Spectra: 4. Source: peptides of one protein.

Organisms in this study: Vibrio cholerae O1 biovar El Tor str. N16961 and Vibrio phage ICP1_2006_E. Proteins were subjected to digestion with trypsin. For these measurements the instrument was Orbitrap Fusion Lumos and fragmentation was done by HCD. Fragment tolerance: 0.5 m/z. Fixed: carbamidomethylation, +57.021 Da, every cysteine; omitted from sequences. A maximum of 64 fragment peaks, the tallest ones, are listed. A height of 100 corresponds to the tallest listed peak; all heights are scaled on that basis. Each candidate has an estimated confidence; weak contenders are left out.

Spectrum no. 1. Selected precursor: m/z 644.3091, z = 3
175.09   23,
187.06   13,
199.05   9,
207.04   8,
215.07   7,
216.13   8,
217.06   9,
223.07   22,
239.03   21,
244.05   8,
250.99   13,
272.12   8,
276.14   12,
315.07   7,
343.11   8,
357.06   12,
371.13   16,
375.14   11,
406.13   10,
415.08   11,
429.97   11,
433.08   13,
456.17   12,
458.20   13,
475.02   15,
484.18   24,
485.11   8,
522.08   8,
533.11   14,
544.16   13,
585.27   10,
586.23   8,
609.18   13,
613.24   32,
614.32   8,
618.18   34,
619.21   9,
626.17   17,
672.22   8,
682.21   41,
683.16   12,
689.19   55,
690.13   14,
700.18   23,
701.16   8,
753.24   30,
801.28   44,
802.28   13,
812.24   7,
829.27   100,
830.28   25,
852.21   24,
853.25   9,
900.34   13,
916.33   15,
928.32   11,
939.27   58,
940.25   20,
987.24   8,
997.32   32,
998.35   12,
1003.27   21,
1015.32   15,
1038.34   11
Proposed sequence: RDVIESEVSYACM[+15.9949]VTR (confident)
Fragment annotation:
ion	m/z
y1 +R	175.09
y2 +T	276.14
y3 +V	375.14
y4 +M[+15.9949]	522.08
y5 +C	682.21
y6 +A	753.24
y7 +Y	916.33
y8 +S	1003.27
b2 +RD	272.12
b3 +V	371.13
b4 +I	484.18
b5 +E	613.24
b6 +S	700.18
b7 +E	829.27
b7^2	415.08
b8 +V	928.32
b9 +S	1015.32
b7-17	812.24
a2	244.05
a3	343.11
a5	585.27
a6	672.22
a7	801.28
b4 13C	485.11
b5 13C	614.32
y5 13C	683.16
b6 13C	701.16

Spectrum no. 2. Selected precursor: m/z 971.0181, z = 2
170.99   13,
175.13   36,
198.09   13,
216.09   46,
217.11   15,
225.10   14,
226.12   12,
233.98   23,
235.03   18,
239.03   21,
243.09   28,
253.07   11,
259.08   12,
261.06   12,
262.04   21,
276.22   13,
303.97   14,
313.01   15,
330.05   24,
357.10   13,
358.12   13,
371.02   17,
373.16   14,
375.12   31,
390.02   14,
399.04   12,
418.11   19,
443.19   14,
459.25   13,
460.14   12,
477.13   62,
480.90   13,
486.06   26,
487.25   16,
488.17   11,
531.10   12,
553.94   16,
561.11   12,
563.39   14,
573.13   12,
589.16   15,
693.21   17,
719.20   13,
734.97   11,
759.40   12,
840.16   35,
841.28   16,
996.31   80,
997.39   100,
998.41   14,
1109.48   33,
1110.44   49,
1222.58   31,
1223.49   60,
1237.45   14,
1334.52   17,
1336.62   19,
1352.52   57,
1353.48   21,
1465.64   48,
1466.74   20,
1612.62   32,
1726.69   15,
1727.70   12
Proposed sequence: SKNFLELLGVFSESNTR (confident)
Fragment annotation:
ion	m/z
y1 +R	175.13
y3 +NT	390.02
y6 +SES	693.21
y7 +F	840.16
y9 +GV	996.31
y10 +L	1109.48
y11 +L	1222.58
b2 +SK	216.09
b3 +N	330.05
b6 +FLE	719.20
y2-17	259.08
y3-17	373.16
y5-17	589.16
y12-17	1334.52
b2-18	198.09
b3-17	313.01
b5-17	573.13
b4-18 or y4-18	459.25
y4 or b4	477.13
y7 13C	841.28

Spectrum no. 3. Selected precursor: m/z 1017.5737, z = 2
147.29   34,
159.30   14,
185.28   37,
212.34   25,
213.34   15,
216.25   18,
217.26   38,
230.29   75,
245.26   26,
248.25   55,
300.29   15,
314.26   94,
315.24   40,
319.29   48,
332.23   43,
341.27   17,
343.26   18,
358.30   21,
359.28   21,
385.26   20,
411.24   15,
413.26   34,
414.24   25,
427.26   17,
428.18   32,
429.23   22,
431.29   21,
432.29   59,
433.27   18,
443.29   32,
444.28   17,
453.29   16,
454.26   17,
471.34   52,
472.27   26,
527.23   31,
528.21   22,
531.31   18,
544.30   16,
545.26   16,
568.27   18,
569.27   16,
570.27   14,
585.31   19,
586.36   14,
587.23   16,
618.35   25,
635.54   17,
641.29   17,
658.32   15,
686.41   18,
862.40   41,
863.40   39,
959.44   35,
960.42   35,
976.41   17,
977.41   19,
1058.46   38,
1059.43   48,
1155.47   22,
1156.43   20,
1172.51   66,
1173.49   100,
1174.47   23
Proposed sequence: KTGAINTTTAVNPFSVLATK (confident)
Fragment annotation:
ion	m/z
y1 +K	147.29
y2 +T	248.25
y3 +A	319.29
y4 +L	432.29
y5 +V	531.31
y6 +S	618.35
y8 +PF	862.40
y9 +N	976.41
b2 +KT	230.29
b4 +GA	358.30
b5 +I	471.34
b6 +N	585.31
b7 +T	686.41
b10 +TTA	959.44
b11 +V	1058.46
b12 +N	1172.51
b13^2 +P	635.54
b2-18	212.34
b4-17	341.27
b5-18	453.29
b5-17	454.26
b6-17	568.27
a5	443.29
a7	658.32
y4 13C	433.27

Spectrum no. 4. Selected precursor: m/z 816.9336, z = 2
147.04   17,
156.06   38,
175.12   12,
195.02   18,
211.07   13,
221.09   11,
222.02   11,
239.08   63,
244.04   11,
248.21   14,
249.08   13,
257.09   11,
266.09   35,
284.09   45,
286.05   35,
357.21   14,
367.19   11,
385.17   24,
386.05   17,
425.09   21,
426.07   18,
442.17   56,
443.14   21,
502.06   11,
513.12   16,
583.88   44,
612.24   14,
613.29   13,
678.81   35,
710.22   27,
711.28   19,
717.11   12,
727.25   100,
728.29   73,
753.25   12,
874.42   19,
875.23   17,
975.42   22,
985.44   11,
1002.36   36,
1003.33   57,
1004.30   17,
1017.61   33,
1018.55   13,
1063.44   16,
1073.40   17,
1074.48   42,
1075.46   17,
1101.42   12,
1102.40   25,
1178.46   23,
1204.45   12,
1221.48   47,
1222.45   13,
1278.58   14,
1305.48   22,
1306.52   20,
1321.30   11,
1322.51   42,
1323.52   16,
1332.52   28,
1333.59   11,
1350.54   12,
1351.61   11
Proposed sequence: RLGDAVDFQVFTHK (confident)
Fragment annotation:
ion	m/z
y1 +K	147.04
y2 +H	284.09
y3 +T	385.17
b4	442.17
b5 +A	513.12
b6 +V	612.24
b7 +D	727.25
b8 +F	874.42
b9 +Q	1002.36
b10 +V	1101.42
y2-18	266.09
y3-18	367.19
b4-17	425.09
b7-17	710.22
b9-17	985.44
b12-17	1332.52
b4 13C	443.14
b12-17 13C	1333.59

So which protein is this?
Putative major head protein (ORF122, F1D1E5, Vibrio phage).

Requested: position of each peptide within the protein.
SKNFLELLGVFSESNTR (22-38), KTGAINTTTAVNPFSVLATK (168-187), RLGDAVDFQVFTHK (239-252), RDVIESEVSYACMVTR (312-327).

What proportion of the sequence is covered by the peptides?
Sequence coverage is 20% (67 of 339 residues).